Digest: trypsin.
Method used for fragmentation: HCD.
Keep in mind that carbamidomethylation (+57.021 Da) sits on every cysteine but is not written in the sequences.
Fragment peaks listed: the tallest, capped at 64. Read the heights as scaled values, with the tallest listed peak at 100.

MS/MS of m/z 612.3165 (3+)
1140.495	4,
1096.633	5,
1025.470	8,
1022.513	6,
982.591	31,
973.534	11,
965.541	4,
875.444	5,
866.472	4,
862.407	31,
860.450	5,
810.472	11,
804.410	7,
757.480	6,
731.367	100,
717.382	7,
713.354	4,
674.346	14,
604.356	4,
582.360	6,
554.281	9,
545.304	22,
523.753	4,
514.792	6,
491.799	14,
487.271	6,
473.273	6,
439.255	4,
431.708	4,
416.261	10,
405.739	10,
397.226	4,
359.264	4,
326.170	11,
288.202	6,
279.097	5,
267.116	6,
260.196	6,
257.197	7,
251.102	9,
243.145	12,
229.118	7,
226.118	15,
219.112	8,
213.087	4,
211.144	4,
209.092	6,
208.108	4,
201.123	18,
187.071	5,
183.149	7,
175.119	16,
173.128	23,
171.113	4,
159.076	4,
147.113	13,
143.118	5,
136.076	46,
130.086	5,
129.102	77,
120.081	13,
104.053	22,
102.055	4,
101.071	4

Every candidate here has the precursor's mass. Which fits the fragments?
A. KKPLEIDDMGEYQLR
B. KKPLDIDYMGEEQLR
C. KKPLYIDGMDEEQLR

(B)

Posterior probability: 99%
Labelled peaks: 101.071 is immonium Q; 102.055 is immonium E; 104.053 is immonium M; 129.102 is b2 2+; 136.076 is immonium Y; 159.076 is internal GE-CO; 175.119 is y1; 183.149 is internal PL-CO; 187.071 is internal GE; 201.123 is internal LD-CO; 211.144 is internal PL; 229.118 is internal LD; 251.102 is internal DY-CO; 257.197 is b2; 279.097 is internal DY; 288.202 is y2; 326.170 is internal PLD; 397.226 is b7-NH3 2+; 405.739 is b7 2+; 416.261 is y3; 431.708 is y7 2+; 439.255 is internal PLDI; 487.271 is b8 2+; 545.304 is y4; 554.281 is internal PLDID; 582.360 is b5; 674.346 is y5; 713.354 is y6-H2O; 731.367 is y6; 810.472 is b7; 862.407 is y7; 973.534 is b8; 1025.470 is y8; 1140.495 is y9